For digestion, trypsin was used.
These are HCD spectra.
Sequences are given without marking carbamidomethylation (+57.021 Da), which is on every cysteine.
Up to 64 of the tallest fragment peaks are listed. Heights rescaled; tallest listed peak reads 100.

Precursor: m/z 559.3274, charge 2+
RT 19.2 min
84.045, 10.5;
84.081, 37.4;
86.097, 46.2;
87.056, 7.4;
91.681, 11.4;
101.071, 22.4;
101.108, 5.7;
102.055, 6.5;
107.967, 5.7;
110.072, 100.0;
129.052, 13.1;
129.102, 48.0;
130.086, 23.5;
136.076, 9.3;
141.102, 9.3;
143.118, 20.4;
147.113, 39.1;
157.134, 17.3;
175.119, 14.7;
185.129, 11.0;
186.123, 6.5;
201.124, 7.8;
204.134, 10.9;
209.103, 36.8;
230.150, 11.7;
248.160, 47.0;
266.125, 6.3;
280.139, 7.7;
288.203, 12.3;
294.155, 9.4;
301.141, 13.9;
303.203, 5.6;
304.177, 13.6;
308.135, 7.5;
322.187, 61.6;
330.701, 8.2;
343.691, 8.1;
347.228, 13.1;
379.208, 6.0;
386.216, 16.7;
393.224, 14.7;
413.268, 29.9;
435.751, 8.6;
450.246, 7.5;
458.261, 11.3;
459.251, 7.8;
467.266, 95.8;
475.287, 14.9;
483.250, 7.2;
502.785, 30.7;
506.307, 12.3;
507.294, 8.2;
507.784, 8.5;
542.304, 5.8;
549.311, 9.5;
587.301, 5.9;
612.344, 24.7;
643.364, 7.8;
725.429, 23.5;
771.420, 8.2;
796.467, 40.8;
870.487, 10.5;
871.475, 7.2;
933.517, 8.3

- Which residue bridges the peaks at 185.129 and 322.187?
  The observed gap, 137.058, agrees with the residue mass of histidine (H), 137.059.

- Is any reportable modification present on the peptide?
  No reportable modification.

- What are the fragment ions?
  {"y1 +K": 147.113, "y2 +T": 248.160, "y3 +V": 347.228, "y4 +Q": 475.287, "y5 +H": 612.344, "y6 +I": 725.429, "y7 +A": 796.467, "y8 +H": 933.517, "y8(2+)": 467.266, "y9(2+) +A": 502.785, "b2 +LA": 185.129, "b3 +H": 322.187, "b4 +A": 393.224, "b5 +I": 506.307, "b6 +H": 643.364, "b7 +Q": 771.420, "b7(2+)": 386.216, "b8 +V": 870.487, "b8(2+)": 435.751, "y1-18": 129.102, "y1-17": 130.086, "y2-18": 230.150, "y4-17": 458.261, "b3-18": 304.177, "a2": 157.134, "internal VT": 201.124, "internal AH": 209.103, "internal HQ": 266.125, "internal AHA": 280.139, "internal IHQ": 379.208, "internal AIHQ": 450.246, "Q-17 immonium": 84.045, "K-17 immonium": 84.081, "L/I immonium": 86.097, "Q immonium": 101.071, "K immonium": 101.108, "H immonium": 110.072}

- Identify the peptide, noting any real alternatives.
  LAHAIHQVTK
Conf.: very strong, 99%

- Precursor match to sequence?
  Computed m/z 559.3275, giving -0.1 ppm error.

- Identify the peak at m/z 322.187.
  Peak m/z 322.187 -> b3: the first 3 residues (LAH), charge 1+.